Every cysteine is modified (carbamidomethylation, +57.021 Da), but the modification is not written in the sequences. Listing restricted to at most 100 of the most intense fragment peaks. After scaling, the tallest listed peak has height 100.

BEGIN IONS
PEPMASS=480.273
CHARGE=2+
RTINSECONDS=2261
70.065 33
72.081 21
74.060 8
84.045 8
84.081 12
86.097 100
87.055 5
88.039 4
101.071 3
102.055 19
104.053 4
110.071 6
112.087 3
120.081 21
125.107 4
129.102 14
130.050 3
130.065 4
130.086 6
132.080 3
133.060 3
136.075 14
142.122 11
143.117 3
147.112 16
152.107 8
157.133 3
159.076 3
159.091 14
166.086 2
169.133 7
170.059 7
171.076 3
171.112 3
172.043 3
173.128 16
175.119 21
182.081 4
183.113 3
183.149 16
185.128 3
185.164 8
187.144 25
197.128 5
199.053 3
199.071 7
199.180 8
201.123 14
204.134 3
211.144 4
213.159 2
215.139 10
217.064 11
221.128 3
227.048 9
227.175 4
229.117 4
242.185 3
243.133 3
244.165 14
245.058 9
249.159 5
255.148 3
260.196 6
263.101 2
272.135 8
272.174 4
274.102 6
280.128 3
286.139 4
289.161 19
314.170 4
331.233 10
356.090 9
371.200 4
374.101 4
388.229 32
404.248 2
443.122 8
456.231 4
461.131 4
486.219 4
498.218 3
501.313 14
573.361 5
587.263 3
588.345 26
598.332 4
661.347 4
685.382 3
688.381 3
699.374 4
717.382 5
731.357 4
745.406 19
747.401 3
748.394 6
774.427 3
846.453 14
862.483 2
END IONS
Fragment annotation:
  74.060 Imm-T
  84.045 Imm-E-H2O
  84.081 Imm-K-NH3
  86.097 Imm-L/I
  88.039 Imm-D
  102.055 Imm-E
  129.102 y1-H2O
  130.086 y1-NH3
  147.112 y1
  187.144 a2
  197.128 b2-H2O
  215.139 b2
  242.185 y2-H2O
  244.165 a3
  260.196 y2
  274.102 int(TGD)
  286.139 int(GDL)
  314.170 int(LEA)
  331.233 y3
  573.361 y5
  688.381 y6
  745.406 y7
  846.453 y8
Match: LTGDLEALK (0.95)
Mods: none
Molecular formula: C42H74N10O15
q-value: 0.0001
From protein: Rho GDP-dissociation inhibitor 2 (ARHGDIB, P52566)
Species: Homo sapiens
Observed mass: 958.531 Da
Termini: one end was not made by the enzyme

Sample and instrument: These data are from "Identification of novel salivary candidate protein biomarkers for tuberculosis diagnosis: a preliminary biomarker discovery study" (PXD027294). Species of origin: Homo sapiens. Recorded for this sample: material: saliva. Proteins were cut into peptides with trypsin. The spectra come from Q Exactive, and fragmentation was by HCD.